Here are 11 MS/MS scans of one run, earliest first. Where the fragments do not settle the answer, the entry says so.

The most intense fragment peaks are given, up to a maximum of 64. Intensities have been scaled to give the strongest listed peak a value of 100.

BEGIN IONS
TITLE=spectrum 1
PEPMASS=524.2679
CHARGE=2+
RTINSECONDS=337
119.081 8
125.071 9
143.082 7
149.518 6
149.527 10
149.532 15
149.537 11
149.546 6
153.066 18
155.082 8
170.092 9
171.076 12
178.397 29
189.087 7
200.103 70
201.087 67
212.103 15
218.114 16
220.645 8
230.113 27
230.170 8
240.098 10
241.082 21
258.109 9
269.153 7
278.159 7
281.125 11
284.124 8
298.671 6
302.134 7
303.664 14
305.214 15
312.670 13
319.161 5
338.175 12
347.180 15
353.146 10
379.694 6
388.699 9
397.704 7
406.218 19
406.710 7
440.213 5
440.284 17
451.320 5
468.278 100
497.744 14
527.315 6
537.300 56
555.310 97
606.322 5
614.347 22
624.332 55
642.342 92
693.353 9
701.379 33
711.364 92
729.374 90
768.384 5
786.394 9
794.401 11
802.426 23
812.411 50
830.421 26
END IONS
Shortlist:
1. (+304.21)-YSSSTQA, probability 0.70
2. something unlisted, probability 0.30
Annotation: 468.278 = b1; 555.310 = b2; 642.342 = b3; 711.364 = b4-H2O; 729.374 = b4; 200.103 = y2-H2O; 201.087 = y2-NH3; 537.300 = b2-H2O; 624.332 = b3-H2O; 812.411 = b5-H2O; 701.379 = a4; 230.113 = internal TQ; 830.421 = b5; 802.426 = a5; 614.347 = a3; 440.284 = a1; 218.114 = y2; 212.103 = internal TQ-H2O; 305.214 = cleaved tag; 171.076 = internal ST-H2O; 189.087 = internal ST; 302.134 = y3-NH3; 527.315 = a2; 319.161 = y3

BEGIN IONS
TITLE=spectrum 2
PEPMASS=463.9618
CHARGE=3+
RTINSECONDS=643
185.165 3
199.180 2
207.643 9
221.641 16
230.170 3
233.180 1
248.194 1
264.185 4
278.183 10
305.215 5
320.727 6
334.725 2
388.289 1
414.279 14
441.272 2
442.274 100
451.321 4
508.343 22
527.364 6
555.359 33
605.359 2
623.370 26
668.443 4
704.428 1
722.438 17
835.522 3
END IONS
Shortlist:
1. (+304.21)-HIIVDGK(+304.21), probability 0.99
Mass error: -0.1 ppm
Bond coverage: 6 of 6
Annotation: 442.274 = b1; 555.359 = b2; 623.370 = y3; 508.343 = y2; 722.438 = y4; 221.641 = b1++; 414.279 = a1; 278.183 = b2++; 527.364 = a2; 305.215 = cleaved tag; 668.443 = b3; 451.321 = y1; 835.522 = y5; 334.725 = b3++; 441.272 = internal IIVD; 605.359 = y3-H2O; 704.428 = y4-H2O

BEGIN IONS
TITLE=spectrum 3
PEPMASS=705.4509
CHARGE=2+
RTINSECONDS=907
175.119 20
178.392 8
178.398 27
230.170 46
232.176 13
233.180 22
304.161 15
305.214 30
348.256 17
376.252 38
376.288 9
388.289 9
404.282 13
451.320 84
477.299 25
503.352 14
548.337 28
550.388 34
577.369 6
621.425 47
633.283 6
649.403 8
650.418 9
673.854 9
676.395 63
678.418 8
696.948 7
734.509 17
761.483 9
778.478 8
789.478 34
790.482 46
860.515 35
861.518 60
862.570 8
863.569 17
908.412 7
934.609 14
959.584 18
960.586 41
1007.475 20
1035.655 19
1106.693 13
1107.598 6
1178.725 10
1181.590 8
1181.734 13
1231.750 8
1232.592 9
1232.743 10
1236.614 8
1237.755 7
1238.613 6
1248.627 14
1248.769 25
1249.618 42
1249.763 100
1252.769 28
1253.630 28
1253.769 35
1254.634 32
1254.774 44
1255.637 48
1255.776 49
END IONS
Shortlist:
1. (+304.21)-ATAQIAVK(+304.21), probability 0.99
Mass error: -1.9 ppm
Bond coverage: 7 of 7
Annotation: 451.320 = y1; 676.395 = b4; 621.425 = y3; 376.252 = b1; 860.515 = b6; 789.478 = b5; 550.388 = y2; 305.214 = cleaved tag; 548.337 = b3; 477.299 = b2; 959.584 = b7; 348.256 = a1; 734.509 = y4; 761.483 = a5; 862.570 = y5

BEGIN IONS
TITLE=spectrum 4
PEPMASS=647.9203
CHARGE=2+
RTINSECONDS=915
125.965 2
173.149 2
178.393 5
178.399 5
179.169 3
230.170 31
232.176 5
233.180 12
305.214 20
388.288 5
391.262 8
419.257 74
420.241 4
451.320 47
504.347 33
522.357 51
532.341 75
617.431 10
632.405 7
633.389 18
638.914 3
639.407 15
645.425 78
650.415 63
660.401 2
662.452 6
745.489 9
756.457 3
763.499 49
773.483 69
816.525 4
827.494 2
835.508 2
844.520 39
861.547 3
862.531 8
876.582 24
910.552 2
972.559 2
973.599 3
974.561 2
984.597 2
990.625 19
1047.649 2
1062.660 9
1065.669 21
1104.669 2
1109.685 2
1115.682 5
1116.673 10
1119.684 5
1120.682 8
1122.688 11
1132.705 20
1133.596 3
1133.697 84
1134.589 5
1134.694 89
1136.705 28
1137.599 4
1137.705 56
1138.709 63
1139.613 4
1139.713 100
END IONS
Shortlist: unknown

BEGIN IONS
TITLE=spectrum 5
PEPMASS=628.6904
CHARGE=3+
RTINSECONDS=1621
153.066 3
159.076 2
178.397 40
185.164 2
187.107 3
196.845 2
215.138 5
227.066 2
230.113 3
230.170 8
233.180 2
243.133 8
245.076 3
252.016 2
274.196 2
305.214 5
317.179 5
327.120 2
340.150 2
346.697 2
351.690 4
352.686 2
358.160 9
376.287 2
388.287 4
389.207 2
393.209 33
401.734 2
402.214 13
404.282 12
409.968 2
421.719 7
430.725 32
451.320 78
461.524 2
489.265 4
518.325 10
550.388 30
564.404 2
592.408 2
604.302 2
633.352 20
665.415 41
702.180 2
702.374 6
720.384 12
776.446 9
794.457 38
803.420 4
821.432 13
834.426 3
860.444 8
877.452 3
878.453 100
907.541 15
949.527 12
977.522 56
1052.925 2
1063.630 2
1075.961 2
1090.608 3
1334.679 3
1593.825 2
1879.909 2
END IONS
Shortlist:
1. (+304.21)-VNDSTGVIEDVK(+304.21), probability 0.99
Mass error: -0.2 ppm
Bond coverage: 11 of 11
Annotation: 878.453 = b6; 451.320 = y1; 977.522 = b7; 665.415 = y3; 794.457 = y4; 550.388 = y2; 633.352 = b3; 907.541 = y5; 821.432 = b5; 949.527 = a7; 404.282 = b1; 720.384 = b4; 518.325 = b2; 776.446 = y4-H2O; 358.160 = internal IED; 860.444 = b6-H2O; 243.133 = internal IE; 702.374 = b4-H2O; 305.214 = cleaved tag; 215.138 = internal IE-CO; 803.420 = b5-H2O; 1090.608 = b8; 245.076 = internal ED; 1334.679 = b10; 1063.630 = y7; 376.287 = a1; 227.066 = internal ED-H2O; 159.076 = internal TG; 340.150 = internal IED-H2O

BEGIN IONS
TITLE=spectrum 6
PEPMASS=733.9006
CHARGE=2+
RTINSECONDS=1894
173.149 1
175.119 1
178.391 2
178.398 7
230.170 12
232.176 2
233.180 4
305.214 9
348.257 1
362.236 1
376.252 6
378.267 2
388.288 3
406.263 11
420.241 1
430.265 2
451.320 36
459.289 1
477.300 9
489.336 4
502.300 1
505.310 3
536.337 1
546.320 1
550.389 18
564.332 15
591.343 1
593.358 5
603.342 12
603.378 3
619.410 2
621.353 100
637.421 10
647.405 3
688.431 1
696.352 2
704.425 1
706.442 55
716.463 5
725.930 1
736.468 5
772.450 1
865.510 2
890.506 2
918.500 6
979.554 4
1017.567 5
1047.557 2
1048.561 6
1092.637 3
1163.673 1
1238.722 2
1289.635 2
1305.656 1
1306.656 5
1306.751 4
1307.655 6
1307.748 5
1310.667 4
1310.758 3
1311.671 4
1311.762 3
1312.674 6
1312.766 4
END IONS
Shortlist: not identified

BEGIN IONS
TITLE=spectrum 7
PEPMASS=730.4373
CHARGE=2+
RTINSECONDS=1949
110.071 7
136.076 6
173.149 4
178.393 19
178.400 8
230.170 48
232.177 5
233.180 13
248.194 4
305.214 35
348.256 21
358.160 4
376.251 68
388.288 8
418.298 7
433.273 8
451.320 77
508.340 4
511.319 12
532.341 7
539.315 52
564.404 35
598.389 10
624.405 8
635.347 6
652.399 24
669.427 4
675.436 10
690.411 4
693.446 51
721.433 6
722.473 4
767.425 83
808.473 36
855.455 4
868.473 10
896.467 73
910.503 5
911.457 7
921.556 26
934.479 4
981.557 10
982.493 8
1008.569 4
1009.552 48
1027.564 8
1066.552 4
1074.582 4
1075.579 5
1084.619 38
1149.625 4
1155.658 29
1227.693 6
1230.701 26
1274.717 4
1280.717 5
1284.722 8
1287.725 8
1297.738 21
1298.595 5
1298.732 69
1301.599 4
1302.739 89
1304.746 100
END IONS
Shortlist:
1. (+304.21)-AYLDELK(+304.21), probability 0.99
Mass error: +1.5 ppm
Bond coverage: 6 of 6
Annotation: 767.425 = b4; 451.320 = y1; 896.467 = b5; 376.251 = b1; 539.315 = b2; 693.446 = y3; 1009.552 = b6; 1084.619 = y6; 808.473 = y4; 564.404 = y2; 305.214 = cleaved tag; 921.556 = y5; 652.399 = b3; 348.256 = a1; 511.319 = a2; 868.473 = a5; 981.557 = a6; 675.436 = y3-H2O; 624.405 = a3; 136.076 = imm Y; 721.433 = precursor-H2O++; 358.160 = internal LDE

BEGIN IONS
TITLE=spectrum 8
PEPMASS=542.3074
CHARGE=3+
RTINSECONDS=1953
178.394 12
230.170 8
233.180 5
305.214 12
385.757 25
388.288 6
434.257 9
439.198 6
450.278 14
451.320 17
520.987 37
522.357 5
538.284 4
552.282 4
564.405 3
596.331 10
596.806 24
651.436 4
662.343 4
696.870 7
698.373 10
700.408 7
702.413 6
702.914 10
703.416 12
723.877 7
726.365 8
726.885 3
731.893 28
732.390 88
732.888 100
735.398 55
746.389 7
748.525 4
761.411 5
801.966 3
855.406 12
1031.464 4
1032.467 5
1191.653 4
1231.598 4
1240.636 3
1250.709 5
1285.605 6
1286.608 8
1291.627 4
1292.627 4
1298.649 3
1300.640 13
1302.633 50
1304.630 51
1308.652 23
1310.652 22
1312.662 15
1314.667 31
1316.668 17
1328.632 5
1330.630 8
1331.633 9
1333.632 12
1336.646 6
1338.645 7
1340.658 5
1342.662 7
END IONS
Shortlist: unidentified

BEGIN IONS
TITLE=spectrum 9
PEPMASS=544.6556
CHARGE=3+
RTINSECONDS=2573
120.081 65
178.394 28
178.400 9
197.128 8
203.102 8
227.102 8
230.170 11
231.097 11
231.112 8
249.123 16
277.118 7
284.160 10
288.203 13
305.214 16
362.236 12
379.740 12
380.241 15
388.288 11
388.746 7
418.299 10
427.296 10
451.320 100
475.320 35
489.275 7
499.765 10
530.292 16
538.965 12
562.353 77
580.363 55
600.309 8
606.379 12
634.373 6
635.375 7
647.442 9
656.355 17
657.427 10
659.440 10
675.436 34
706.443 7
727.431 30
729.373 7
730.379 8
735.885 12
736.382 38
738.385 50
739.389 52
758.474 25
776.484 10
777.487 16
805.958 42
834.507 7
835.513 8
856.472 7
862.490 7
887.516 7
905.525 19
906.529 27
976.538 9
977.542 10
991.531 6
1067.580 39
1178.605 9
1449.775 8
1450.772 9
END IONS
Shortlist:
1. (+304.21)-GISLTEFEK(+304.21), probability 0.99
Mass error: +1.4 ppm
Bond coverage: 8 of 8
Annotation: 451.320 = y1; 562.353 = b3; 120.081 = imm F; 580.363 = y2; 475.320 = b2; 675.436 = b4; 727.431 = y3; 758.474 = b5-H2O; 905.525 = b6; 249.123 = internal EF-CO; 305.214 = cleaved tag; 362.236 = b1; 231.097 = internal TE; 776.484 = b5; 657.427 = b4-H2O; 647.442 = a4; 203.102 = internal TE-CO; 856.472 = y4; 887.516 = b6-H2O; 277.118 = internal EF

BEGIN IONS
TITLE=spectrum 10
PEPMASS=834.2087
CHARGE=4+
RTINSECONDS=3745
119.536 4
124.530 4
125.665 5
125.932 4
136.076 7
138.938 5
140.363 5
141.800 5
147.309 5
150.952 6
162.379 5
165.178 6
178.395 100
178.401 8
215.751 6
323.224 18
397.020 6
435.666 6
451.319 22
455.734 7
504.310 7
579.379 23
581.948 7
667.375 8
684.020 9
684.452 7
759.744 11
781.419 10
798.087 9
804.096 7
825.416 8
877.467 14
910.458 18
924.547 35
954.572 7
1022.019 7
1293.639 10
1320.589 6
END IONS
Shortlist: no peptide assigned

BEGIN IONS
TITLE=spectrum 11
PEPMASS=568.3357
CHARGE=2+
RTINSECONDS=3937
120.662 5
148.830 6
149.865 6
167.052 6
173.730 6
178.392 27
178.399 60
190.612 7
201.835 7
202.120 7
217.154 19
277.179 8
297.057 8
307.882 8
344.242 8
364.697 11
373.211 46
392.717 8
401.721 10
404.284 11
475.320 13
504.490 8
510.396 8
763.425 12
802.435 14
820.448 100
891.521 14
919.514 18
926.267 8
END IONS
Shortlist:
1. (+304.21)-VASNSGVVV, probability 0.80
2. something unlisted, probability 0.20
Annotation: 820.448 = b6; 217.154 = y2; 919.514 = b7; 891.521 = a7; 802.435 = b6-H2O; 475.320 = b2; 763.425 = b5; 404.284 = b1

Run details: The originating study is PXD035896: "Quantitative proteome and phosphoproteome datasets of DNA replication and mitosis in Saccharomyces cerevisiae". Material from Saccharomyces cerevisiae was analysed. Sample conditions: strain: W303; material: cells; genotype: wild type; medium: YEPD (yeast extract, peptone, glucose); method: TMT isobaric labelling. The peptides come from proteins digested with trypsin. Peptide fragmentation: HCD.